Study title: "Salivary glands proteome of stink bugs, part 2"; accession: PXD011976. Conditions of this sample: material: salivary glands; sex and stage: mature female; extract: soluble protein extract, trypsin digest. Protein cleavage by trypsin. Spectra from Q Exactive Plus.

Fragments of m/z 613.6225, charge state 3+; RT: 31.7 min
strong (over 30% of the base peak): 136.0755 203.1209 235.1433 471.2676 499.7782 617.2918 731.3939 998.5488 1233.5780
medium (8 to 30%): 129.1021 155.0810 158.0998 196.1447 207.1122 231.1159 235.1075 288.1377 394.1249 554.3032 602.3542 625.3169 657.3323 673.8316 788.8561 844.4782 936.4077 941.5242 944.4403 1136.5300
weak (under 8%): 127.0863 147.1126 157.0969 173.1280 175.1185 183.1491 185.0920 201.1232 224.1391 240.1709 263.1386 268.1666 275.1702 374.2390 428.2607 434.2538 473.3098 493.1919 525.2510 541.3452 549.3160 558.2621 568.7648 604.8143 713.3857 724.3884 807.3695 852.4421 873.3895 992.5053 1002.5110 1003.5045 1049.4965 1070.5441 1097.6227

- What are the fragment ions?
  175.12 [y1] | 434.25 [y3] | 807.37 [y6] | 936.41 [y7] | 1049.50 [y8] | 525.25 [y8^2] | 1136.53 [y9] | 568.76 [y9^2] | 1233.58 [y10] | 617.29 [y10^2] | 673.83 [y11^2] | 788.86 [y13^2] | 263.14 [b2] | 493.19 [b4] | 235.14 [a2] | 394.12 [internal YDD] | 136.08 [imm(Y)]

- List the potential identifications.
  VYDDIPSLEEEDKMR - 99%

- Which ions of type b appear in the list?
  b2 and b4.